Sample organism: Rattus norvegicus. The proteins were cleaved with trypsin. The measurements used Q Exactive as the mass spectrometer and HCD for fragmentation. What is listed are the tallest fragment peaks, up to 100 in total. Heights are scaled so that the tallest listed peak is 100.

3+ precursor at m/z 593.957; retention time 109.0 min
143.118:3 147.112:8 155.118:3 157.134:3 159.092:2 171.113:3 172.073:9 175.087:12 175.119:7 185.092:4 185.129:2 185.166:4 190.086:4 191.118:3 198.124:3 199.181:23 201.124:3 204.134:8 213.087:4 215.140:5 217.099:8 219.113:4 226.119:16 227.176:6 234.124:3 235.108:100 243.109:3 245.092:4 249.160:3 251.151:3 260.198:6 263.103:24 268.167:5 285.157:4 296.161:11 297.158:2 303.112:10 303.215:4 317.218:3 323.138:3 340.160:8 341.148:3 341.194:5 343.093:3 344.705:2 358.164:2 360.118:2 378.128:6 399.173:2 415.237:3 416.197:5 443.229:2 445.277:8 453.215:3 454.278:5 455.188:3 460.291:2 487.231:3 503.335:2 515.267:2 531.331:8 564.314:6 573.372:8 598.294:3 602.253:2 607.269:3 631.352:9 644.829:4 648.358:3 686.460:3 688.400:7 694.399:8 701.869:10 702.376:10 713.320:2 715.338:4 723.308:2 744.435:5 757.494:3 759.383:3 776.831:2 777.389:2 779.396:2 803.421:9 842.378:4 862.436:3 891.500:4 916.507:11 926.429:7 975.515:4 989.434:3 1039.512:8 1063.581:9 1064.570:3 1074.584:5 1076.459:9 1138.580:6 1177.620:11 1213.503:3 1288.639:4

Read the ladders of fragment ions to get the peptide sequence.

At charge 3+, a precursor m/z of 593.957 gives a neutral mass of 1778.849 Da.

The y series is read from the C-terminus and starts from water plus a proton (19.018):
y1 147.112: +128.094 = K
y2 260.198: +113.086 = L/I
y4 445.277: +185.079 = a gap, perhaps A + N, or G + Q
y5 573.372: +128.095 = K
y6 688.400: +115.028 = D
y7 803.421: +115.021 = D
y8 916.507: +113.086 = L/I
y9 1063.581: +147.074 = F
y10 1177.620: +114.039 = N
The last y ion falls 602.24 short of MH+, which corresponds to a gap, left open

b series, reading in from the N-terminus, initial value a proton (1.007):
b2 263.103: +262.096 = a gap, perhaps D + F, or M + M
b3 378.128: +115.025 = D

From b 378.128, y 1177.620 and the neutral mass: 225.12 = a gap, perhaps P + Q

Together the steps give [gap 262.096]D[gap 225.12]NFLDDK[gap 185.079]LK, with each open stretch written as its mass. Each L may be isoleucine.

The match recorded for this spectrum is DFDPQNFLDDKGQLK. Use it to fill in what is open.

The gap of 262.096 is DF, calculated 262.095.
The gap of 225.12 is PQ, calculated 225.111.
The gap of 185.079 is GQ, calculated 185.080.
Whole peptide: calculated 1778.848 Da, measured 1778.849.

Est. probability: 0.99
Peak annotations: 147.112 is y1; 235.108 is a2; 245.092 is b2-H2O; 260.198 is y2; 263.103 is b2; 340.160 is internal-PQN; 341.148 is internal-DPQ; 344.705 is y6 2+; 360.118 is b3-H2O; 378.128 is b3; 445.277 is y4; 455.188 is internal-DPQN; 487.231 is internal-PQNF; 573.372 is y5; 644.829 is y11-NH3 2+; 688.400 is y6; 701.869 is y12 2+; 702.376 is y12 2+ M+1; 715.338 is internal-PQNFLD; 759.383 is y13 2+; 803.421 is y7; 916.507 is y8; 1063.581 is y9; 1177.620 is y10; 1288.639 is y11-NH3
Likely interfering peptide: LLGNMIVIMM(+15.99)GHHLGK (3+, m/z 593.99): 204.134 is y2; 227.176 is b2; 317.218 is y3; 454.278 is y4; 648.358 is y6; 926.429 is y8; 1039.512 is y9; 1138.580 is y10